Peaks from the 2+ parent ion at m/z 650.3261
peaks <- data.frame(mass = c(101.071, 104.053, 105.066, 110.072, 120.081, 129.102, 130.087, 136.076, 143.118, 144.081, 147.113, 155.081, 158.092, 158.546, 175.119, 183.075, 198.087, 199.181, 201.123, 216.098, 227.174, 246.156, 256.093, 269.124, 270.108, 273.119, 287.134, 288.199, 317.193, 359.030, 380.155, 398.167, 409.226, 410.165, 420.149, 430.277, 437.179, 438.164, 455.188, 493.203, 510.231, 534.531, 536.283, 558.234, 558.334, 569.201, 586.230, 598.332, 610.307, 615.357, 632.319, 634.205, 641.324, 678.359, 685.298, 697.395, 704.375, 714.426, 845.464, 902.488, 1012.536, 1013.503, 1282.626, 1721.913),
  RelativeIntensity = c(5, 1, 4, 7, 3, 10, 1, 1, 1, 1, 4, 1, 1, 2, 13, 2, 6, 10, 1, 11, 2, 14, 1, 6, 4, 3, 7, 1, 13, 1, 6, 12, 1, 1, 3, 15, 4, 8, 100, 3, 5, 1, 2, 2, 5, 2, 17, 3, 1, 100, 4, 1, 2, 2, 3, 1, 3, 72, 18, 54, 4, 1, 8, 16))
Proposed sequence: [-17.0265]-QASQGMVGQLAAR [0.99]
Modifications: cyclisation to pyroglutamate on the N-terminus
Calculated mass: 1298.6401 Da
Mass error: -1.9 ppm
Matched intensity: 82%
Backbone bonds with an ion: 11 of 12
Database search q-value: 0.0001
From protein: RuvB-like 2 (RUVBL2, Q9Y230)
Measured neutral mass: 1298.638 Da
Fragment annotation: 101.07 immonium Q | 104.05 immonium M | 155.08 a2 | 158.09 y1-17 | 175.12 y1 | 183.08 b2 | 198.09 int SQ-18 | 216.10 int SQ | 246.16 y2 | 269.12 int ASQ-18 | 270.11 b3 | 273.12 int SQG | 287.13 int ASQ | 317.19 y3 | 380.16 b4-18 | 398.17 b4 | 430.28 y4 | 437.18 b5-18 | 438.16 b5-17 | 455.19 b5 | 558.23 a6 | 558.33 y5 | 569.20 b6-17 | 586.23 b6 | 598.33 y6-17 | 615.36 y6 | 641.32 parent-18^2 | 685.30 b7 | 697.40 y7-17 | 714.43 y7 | 845.46 y8 | 902.49 y9

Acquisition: The origin of the sample is Homo sapiens. Sample conditions: strain: HCT116; material: cells; treatment: DSP crosslinking; extract: immunoprecipitation, on-bead tryptic digest. Peptides were generated by digestion with trypsin. Which instrument? Q Exactive Plus. The software merged each recognised isotope cluster into one peak at charge 1.